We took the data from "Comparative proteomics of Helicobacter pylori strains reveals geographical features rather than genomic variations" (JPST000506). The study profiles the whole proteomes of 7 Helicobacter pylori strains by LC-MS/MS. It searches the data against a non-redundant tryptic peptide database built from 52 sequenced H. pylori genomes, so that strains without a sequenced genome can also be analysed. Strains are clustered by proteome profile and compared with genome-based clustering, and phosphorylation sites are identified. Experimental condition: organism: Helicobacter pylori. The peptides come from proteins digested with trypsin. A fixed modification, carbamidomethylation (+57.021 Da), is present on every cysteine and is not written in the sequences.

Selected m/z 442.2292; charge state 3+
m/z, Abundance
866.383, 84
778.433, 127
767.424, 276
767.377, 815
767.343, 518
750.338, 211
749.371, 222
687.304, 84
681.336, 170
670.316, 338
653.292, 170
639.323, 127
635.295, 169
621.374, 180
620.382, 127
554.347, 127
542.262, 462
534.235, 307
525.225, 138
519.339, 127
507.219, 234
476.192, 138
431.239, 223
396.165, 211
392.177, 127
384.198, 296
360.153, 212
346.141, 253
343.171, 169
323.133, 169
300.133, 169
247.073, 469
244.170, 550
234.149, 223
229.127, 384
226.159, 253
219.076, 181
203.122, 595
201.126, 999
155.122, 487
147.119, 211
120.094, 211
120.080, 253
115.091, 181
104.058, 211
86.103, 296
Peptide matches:
  VMDIVPQNGHSK 90%
Formula: C56H93N17O18S | Calculated monoisotopic mass: 1323.6605 Da | Error: +4.0 ppm | Explained intensity: 31% | Backbone bonds with an ion: 5 of 11 | Precursor neutral mass: 1323.666 Da | Stretches of unproven order: V1-D3, I4-V5, N8-H10, S11-K12
Explained peaks: 234.149 y(2), 542.262 y(5), 670.316 y(6), 767.377 y(7), 384.198 y(7) 2+, 346.141 b(3), 653.292 y(6)-NH3, 749.371 y(7)-H2O, 750.338 y(7)-NH3, 203.122 a(2), 534.235 internal-PQNGH